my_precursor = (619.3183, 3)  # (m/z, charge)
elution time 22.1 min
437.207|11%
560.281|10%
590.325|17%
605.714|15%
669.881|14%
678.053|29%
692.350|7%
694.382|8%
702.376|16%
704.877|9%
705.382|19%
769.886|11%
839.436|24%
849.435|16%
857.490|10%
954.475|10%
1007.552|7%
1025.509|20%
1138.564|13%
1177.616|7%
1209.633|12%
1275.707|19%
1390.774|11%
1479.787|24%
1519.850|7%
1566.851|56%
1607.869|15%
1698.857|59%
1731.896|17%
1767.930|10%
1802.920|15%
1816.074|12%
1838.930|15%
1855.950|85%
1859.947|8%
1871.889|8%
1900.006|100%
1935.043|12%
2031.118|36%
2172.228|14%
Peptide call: SAMSAAKAIADHIRDIW
Conf.: 0.99
Close rivals: none close
Modified residues: none; Chemical formula: C81H130N24O24S; Bonds covered: 10 of 16; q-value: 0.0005; Protein match: Malate dehydrogenase, cytoplasmic (Mdh1, P14152); Residues: 242-258; Taxon: Mus musculus
Peak assignments: 702.376 [y5], 704.877 [y12^2+], 769.886 [b15^2+], 839.436 [y6], 849.435 [y15^2+], 954.475 [y7], 1025.509 [y8], 1209.633 [y10], 1390.774 [y12-H2O], 1479.787 [y13], 1566.851 [y14]

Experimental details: The origin of the sample is Mus musculus. Dialysate: collected in capillaries, C18 ZipTip cleanup. Tissue: three-step extraction (water, acidified acetone, 0.25% formic acid). nanoElute C18 column (75 µm x 150 mm), 0.1% formic acid/acetonitrile gradient, timsTOF Pro, DDA-PASEF or PRM-PASEF. Enzyme: none (no digestion step). For these measurements the instrument was timsTOF Pro.